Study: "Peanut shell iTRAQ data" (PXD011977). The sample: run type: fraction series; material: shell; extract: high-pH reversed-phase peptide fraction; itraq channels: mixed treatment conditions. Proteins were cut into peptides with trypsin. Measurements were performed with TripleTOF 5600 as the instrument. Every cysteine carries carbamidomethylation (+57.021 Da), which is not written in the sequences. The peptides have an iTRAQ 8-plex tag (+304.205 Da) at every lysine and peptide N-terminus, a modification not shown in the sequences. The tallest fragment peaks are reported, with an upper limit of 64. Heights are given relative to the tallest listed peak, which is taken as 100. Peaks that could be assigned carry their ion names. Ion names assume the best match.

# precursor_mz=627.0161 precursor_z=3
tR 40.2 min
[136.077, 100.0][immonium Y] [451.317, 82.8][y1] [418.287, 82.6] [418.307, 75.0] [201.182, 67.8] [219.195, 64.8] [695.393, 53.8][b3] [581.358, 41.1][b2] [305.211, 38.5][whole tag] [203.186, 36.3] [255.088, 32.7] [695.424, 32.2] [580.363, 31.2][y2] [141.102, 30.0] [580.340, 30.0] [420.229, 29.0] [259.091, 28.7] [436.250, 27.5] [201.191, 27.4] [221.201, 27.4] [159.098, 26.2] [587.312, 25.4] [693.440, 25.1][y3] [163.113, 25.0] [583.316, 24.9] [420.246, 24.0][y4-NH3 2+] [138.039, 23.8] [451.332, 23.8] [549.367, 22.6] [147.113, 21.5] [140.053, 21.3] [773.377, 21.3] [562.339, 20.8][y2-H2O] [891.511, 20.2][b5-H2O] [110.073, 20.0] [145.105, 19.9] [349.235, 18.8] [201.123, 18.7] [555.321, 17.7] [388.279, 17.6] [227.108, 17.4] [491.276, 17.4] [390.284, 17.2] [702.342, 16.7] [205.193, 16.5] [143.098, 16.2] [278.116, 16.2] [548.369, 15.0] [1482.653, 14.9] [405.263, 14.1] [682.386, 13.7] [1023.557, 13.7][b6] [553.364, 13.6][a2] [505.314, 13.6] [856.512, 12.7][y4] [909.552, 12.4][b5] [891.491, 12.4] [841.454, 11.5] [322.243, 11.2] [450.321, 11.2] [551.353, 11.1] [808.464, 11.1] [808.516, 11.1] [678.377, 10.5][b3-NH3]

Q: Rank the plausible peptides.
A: IYNLTNYLEK 99%

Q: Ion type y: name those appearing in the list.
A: y1, y2, y3 and y4.

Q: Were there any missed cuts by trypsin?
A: None.